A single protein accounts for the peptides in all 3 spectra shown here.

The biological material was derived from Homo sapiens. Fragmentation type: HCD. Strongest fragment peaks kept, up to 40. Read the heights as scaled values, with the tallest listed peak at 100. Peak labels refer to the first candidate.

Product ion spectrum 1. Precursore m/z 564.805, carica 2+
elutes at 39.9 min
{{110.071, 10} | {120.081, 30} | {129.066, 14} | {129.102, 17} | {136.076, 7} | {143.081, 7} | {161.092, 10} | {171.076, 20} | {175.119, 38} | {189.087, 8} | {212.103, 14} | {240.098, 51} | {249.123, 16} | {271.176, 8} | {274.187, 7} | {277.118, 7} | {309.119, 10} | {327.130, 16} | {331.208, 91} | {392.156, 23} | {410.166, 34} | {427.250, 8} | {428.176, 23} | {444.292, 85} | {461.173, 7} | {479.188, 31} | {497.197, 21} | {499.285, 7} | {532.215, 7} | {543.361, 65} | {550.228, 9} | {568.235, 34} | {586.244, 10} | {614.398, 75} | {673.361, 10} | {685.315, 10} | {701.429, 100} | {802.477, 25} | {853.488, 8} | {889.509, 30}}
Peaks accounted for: 175.119 [y1 +R], 274.187 [y2 +V], 331.208 [y3 +G], 444.292 [y4 +I], 543.361 [y5 +V], 614.398 [y6 +A], 701.429 [y7 +S], 802.477 [y8 +T], 889.509 [y9 +S], 240.098 [b2 +[Gln->pyro-Glu]-QQ], 327.130 [b3 +S], 428.176 [b4 +T], 586.244 [b6 +SA], 685.315 [b7 +V], 309.119 [b3-H2O], 410.166 [b4-H2O], 497.197 [b5-H2O], 568.235 [b6-H2O], 212.103 [a2], 161.092 [internal-ST-CO], 171.076 [internal-ST-H2O], 189.087 [internal-ST]
Peptide: [Gln->pyro-Glu]-QQSTSAVIGVR, probability 99%

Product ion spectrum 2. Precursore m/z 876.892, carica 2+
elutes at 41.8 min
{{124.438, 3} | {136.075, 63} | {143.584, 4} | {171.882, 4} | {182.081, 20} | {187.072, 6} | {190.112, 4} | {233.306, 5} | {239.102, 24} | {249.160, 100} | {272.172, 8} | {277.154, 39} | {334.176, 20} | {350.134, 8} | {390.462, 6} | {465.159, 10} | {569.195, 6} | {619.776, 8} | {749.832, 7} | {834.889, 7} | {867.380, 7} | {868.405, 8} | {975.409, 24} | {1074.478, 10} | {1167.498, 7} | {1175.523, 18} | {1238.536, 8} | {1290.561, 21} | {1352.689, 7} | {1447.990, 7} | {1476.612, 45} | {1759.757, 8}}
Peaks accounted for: 182.081 [y1 +Y], 239.102 [y2 +G], 975.409 [y9], 1074.478 [y10 +V], 1175.523 [y11 +T], 1290.561 [y12 +D], 1476.612 [y14 +GE], 277.154 [b2 +LY], 334.176 [b3 +G], 249.160 [a2], 187.072 [internal-GE], 350.134 [internal-YGE], 465.159 [internal-YGED], 136.075 [immonium Y]
Peptide: LYGEDTVVHEGQDAGY, probability 99%

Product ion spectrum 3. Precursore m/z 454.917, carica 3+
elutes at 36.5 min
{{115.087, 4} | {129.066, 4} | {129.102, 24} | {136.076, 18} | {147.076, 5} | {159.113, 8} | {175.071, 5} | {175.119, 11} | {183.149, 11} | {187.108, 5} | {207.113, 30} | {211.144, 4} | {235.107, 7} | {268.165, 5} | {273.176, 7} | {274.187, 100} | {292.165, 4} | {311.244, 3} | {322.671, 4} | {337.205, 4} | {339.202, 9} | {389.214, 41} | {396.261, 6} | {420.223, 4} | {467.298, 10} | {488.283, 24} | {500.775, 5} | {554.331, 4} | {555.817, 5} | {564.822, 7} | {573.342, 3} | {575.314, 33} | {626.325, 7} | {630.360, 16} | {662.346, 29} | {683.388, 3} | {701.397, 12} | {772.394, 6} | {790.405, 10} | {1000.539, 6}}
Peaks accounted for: 175.119 [y1 +R], 274.187 [y2 +V], 389.214 [y3 +D], 488.283 [y4 +V], 575.314 [y5 +S], 662.346 [y6 +S], 790.405 [y8 +GA], 1000.539 [y10 +PI], 500.775 [y10 2+], 564.822 [y11 2+ +K], 235.107 [b2 +AY], 573.342 [b5 +KPI], 630.360 [b6 +G], 701.397 [b7 +A], 322.671 [y6-H2O 2+], 772.394 [y8-H2O], 555.817 [y11-H2O 2+], 683.388 [b7-H2O], 207.113 [a2], 129.066 [internal-GA], 147.076 [internal-SS-CO], 159.113 [internal-SV-CO], 175.071 [internal-SS], 183.149 [internal-PI-CO], 187.108 [internal-SV], 211.144 [internal-PI], 268.165 [internal-PIG], 292.165 [internal-YK], 339.202 [internal-PIGA], 396.261 [internal-KPIG], 136.076 [immonium Y]
Peptide: AYKPIGASSVDVR, probability 99%

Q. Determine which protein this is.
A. Inositol hexakisphosphate kinase 2 (IP6K2, Q9UHH9).

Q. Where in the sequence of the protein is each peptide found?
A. QQSTSAVIGVR (245-255), AYKPIGASSVDVR (368-380), LYGEDTVVHEGQDAGY (391-406).

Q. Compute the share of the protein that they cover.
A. 40 of 426 residues; coverage 9%.